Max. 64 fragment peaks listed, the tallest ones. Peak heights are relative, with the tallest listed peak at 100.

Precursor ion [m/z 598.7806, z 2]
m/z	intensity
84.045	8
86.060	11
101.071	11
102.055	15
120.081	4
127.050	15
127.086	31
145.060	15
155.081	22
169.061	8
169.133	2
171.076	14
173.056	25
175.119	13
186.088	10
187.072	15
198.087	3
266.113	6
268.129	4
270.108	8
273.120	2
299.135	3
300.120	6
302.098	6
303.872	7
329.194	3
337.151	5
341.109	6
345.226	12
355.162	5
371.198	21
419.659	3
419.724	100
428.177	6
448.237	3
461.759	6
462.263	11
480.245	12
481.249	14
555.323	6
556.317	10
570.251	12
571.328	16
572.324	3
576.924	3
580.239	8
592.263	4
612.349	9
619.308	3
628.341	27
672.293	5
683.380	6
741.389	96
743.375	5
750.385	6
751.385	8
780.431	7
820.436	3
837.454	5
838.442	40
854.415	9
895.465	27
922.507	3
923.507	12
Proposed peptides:
  GDEGPP[Oxidation]GPEGLR (very likely, 90%)
Molecular formula: C49H77N15O20
Calculated mass: 1195.5469 Da
Matched intensity: 64%
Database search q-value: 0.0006
Protein match: Collagen alpha-1(VI) chain (Col6a1, Q04857)
Protein positions: 478-489
Species: Mus musculus
Marked peaks:
immonium E-H2O	84.045
immonium E	102.055
int(GP-CO)	127.086
a2+	145.060
int(GP)	155.081
int(EG-H2O)	169.061
int(P[Oxidation]G)	171.076
b2+	173.056
y1+	175.119
int(EG)	187.072
int(GPP[Oxidation])	268.129
b3+	302.098
b4-H2O+	341.109
y3+	345.226
y7++	371.198
y8++	419.724
y9++	448.237
y6+	628.341
y7+	741.389
y8-H2O+	820.436
y8+	838.442
y9+	895.465

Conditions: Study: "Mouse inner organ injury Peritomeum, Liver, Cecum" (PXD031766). Species: Mus musculus. Sample conditions: strain: C57BL/6J; genotype: wild type; material: peritoneum; site: distant wound; treatment: surface matrix labeling with NHS-biotin and distant injury; time: 24 hours post injury; extract: streptavidin pulldown of biotin-labeled matrix. Proteins were subjected to digestion with trypsin. Mass spectrometer Q Exactive HF, fragmentation HCD.